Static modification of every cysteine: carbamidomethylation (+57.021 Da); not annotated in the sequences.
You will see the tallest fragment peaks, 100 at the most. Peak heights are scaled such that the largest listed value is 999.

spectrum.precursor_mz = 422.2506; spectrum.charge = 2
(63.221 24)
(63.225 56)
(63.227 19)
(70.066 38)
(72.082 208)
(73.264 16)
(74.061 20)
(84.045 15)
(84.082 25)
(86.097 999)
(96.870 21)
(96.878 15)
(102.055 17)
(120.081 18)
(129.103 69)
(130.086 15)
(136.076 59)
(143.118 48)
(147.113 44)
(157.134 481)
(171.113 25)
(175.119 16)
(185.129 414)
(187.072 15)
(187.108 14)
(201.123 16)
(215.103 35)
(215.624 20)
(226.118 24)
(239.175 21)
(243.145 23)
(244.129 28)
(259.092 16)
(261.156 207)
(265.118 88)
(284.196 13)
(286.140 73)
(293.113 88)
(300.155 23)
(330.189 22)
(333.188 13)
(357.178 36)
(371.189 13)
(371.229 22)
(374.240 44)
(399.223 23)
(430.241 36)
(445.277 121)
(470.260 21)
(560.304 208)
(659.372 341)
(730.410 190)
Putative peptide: LAVDAINK, 0.99
Mods: none
Elemental formula: C37H66N10O12
Calculated monoisotopic mass: 842.4862 Da
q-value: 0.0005
Measured neutral mass: 842.487 Da
Cleavage: one end was not made by the enzyme
Order taken from the database: none
Annotated peaks: 72.082 [imm V], 84.082 [imm K-NH3], 86.097 [imm L/I], 129.103 [y1-H2O], 130.086 [y1-NH3], 143.118 [int(AV-CO)], 147.113 [y1], 157.134 [a2], 171.113 [int(AV)], 185.129 [b2], 187.072 [int(DA)], 187.108 [int(VD-CO)], 215.103 [int(VD)], 243.145 [y2-H2O], 244.129 [y2-NH3], 261.156 [y2], 284.196 [b3], 286.140 [int(AVD)], 300.155 [int(DAI)], 330.189 [y6 2+], 357.178 [int(AVDA)], 371.229 [a4], 374.240 [y3], 399.223 [b4], 445.277 [y4], 470.260 [b5], 560.304 [y5], 659.372 [y6], 730.410 [y7]

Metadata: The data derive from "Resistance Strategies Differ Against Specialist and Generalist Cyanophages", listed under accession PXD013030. Sample details: organism: Synechococcus; treatment: cyanophage infection. The digestion used trypsin. Fragmentation was carried out by HCD, with Q Exactive as the instrument.